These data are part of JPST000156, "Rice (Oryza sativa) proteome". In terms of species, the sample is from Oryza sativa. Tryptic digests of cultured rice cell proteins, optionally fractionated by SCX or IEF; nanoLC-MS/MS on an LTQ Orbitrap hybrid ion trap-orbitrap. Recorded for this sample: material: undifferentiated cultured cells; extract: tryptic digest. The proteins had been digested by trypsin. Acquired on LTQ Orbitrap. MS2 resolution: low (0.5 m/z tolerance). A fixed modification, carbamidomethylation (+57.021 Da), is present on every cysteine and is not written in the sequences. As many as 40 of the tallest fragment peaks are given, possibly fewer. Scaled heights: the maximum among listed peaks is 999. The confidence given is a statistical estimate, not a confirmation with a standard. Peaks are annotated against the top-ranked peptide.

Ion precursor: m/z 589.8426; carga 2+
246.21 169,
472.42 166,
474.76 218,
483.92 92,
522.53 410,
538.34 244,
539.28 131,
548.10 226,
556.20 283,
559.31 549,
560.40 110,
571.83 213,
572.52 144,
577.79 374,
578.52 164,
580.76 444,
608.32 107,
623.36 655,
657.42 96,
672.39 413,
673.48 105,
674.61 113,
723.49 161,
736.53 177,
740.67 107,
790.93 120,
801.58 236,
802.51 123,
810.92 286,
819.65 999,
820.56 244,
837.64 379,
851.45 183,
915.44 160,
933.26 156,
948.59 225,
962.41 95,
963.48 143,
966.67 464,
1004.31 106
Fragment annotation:
246.21,y2
522.53,y4
623.36,y5
736.53,y6
837.64,y7
966.67,y8
483.92,y8++
657.42,b6
948.59,y8-H2O
538.34,b5-H2O
580.76,precursor-H2O++
What it could be:
  VLETLTYLAR: very high
Chemical formula: C54H91N13O16
Theoretical neutral mass: 1177.6707 Da
Error: -0.0 ppm
Precursor neutral mass: 1177.671 Da
Order taken from the database: V1-L2, Y7-L8, A9-R10